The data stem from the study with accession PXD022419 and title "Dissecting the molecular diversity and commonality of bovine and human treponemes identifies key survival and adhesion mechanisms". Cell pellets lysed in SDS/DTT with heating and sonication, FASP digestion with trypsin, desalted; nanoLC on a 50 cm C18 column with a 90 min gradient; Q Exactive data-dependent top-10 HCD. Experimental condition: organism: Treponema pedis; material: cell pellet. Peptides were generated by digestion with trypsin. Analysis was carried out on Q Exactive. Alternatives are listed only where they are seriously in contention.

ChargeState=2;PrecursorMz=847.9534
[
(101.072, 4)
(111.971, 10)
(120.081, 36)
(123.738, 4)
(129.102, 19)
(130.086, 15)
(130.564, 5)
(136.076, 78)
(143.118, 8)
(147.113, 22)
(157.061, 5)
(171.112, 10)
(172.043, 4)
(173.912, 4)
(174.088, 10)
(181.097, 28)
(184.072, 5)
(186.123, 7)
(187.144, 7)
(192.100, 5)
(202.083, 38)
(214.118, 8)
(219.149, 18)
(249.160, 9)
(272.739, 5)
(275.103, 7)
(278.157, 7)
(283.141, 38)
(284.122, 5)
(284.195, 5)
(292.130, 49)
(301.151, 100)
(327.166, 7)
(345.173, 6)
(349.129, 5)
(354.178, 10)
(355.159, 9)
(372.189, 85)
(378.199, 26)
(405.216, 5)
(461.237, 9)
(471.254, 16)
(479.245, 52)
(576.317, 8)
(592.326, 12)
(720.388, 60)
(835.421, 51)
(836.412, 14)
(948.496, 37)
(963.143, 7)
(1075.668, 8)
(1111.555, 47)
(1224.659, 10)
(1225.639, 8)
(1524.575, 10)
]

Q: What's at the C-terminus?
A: Lysine [K].

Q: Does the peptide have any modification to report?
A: Yes, this peptide carries deamidation on N9.

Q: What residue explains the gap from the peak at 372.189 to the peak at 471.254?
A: The separation is 99.065, consistent with valine (V) at residue mass 99.068.

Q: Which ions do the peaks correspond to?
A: {"y1-H2O": 129.102, "y1-NH3": 130.086, "imm(Y)": 136.076, "int VA-CO": 143.118, "y1": 147.113, "int VA": 171.112, "a2": 174.088, "b2-H2O": 184.072, "b2": 202.083, "b3-H2O": 283.141, "b3-NH3": 284.122, "int AVI": 284.195, "b3": 301.151, "b4-H2O": 354.178, "b4-NH3": 355.159, "b4": 372.189, "y4": 378.199, "y5-H2O": 461.237, "b5": 471.254, "y5": 479.245, "y6": 592.326, "y8": 720.388, "y9": 835.421, "y10": 948.496, "y11": 1111.555, "y12": 1224.659}

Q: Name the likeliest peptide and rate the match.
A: NSVAVIYLN[Deamidated]GAITGSSK
Est. probability: 99%